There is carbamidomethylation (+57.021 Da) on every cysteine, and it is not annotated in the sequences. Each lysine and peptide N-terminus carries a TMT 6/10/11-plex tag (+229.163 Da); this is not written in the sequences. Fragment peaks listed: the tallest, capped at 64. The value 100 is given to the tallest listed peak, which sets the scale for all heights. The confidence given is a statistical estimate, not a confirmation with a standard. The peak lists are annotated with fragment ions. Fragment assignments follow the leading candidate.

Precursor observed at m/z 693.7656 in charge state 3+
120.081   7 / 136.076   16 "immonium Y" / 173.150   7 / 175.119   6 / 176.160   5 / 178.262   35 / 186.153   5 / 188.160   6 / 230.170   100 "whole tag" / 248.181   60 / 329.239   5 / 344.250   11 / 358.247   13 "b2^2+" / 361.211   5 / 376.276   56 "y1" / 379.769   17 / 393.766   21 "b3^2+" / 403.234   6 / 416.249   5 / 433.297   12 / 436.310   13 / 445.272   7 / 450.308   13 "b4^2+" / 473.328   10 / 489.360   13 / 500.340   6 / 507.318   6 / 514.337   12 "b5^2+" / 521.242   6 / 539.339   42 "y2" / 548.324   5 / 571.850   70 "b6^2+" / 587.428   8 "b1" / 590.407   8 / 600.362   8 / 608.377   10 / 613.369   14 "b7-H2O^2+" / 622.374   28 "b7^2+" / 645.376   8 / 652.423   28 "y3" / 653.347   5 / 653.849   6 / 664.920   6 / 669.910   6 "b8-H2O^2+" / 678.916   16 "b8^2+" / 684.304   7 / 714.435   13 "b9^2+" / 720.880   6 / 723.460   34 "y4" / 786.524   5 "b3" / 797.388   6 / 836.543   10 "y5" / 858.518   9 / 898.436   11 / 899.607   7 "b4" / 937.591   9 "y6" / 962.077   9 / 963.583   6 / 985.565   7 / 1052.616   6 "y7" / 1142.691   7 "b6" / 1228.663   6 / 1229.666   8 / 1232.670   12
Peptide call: KQALQDTLALYK (prob. 99%)
Elemental formula: C87[13C]12H166N19[15N]3O25 | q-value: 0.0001 | Observed mass: 2078.275 Da | Residues the ladder does not order: none

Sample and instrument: Biological source: Cricetulus griseus. Recorded for this sample: tmt channels: CHO-K1-IgG cells, CHL-YN-IgG cells, lung tissue (triplicates); fraction: 24. enzyme=trypsin. Measured on Orbitrap Fusion Lumos (HCD).